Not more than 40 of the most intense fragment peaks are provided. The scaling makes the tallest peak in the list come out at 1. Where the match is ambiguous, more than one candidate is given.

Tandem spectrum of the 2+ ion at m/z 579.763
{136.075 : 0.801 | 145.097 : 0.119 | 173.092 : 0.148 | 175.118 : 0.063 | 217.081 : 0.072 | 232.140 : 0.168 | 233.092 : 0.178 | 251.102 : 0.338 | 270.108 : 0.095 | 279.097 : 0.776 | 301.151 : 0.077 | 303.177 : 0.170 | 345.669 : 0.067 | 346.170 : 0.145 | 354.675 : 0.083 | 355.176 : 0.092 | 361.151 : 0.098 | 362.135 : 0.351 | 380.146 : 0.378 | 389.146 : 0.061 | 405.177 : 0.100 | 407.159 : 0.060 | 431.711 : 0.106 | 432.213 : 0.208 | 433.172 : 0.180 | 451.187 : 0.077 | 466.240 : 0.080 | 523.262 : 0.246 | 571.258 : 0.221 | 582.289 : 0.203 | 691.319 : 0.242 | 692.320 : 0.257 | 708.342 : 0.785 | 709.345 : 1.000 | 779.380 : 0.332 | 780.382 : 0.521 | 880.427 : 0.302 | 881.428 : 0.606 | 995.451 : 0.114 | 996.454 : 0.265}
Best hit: YDTAQGGYAGR
Reliability: confident, 99%
Bond coverage: 9 of 10
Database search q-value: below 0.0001
Protein: Glyceraldehyde 3-phosphate dehydrogenase, NAD binding domain protein (CLOSTASPAR_02115, C0CYN8)
Residues: 47-57
Order not fixed by the main ion series: Q5-G6
Explained peaks: 136.075 imm(Y) | 145.097 int. TA-CO | 173.092 int. TA | 175.118 y1 | 217.081 int. DT | 232.140 y2 | 251.102 a2 | 279.097 b2 | 301.151 int. TAQ | 303.177 y3 | 354.675 y7++ | 362.135 b3-H2O | 380.146 b3 | 431.711 y9-H2O++ | 433.172 b4-H2O | 451.187 b4 | 466.240 y4 | 523.262 y5 | 691.319 y7-NH3 | 708.342 y7 | 779.380 y8 | 880.427 y9 | 995.451 y10

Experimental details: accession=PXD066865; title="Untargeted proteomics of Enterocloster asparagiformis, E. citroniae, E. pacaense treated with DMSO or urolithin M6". Sample details: material: cell lysate; treatment: vehicle (DMSO); time: 4 h. Cleavage enzyme: trypsin. Data were collected on Orbitrap Fusion.